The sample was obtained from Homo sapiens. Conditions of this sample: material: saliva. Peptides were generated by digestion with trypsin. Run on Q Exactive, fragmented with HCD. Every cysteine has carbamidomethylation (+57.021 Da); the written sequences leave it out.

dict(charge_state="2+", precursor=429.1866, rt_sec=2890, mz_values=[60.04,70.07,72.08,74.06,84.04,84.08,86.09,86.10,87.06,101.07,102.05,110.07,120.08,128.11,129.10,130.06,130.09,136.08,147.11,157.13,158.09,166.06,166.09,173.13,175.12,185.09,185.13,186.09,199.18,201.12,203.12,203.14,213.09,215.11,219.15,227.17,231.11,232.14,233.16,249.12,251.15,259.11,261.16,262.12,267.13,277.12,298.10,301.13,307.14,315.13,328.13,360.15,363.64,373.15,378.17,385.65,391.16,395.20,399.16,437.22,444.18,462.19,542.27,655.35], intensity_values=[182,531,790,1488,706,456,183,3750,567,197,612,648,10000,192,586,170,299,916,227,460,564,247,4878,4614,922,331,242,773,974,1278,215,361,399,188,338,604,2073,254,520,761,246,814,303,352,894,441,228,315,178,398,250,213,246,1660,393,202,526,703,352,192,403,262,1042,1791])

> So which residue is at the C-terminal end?
F (phenylalanine).

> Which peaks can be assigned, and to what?
166.09 [y(1)]; 267.13 [y(2)]; 277.12 [b(2)]; 391.16 [b(3)]; 462.19 [b(4)]; 259.11 [b(2)-H2O]; 373.15 [b(3)-H2O]; 444.18 [b(4)-H2O]; 102.05 [a(1)]; 249.12 [a(2)]; 315.13 [int NAE]; 74.06 [immonium T]; 84.04 [immonium E-H2O]; 87.06 [immonium N]; 120.08 [immonium F]

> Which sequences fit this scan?
1) EFNAETF: highly likely

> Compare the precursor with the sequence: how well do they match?
Taking 429.1874 as the calculated m/z, the error equals -1.9 ppm.

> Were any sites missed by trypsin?
No missed sites.

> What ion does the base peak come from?
Ion immonium F is the peak at m/z 120.08: the immonium ion of phenylalanine.

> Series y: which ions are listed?
y1 and y2.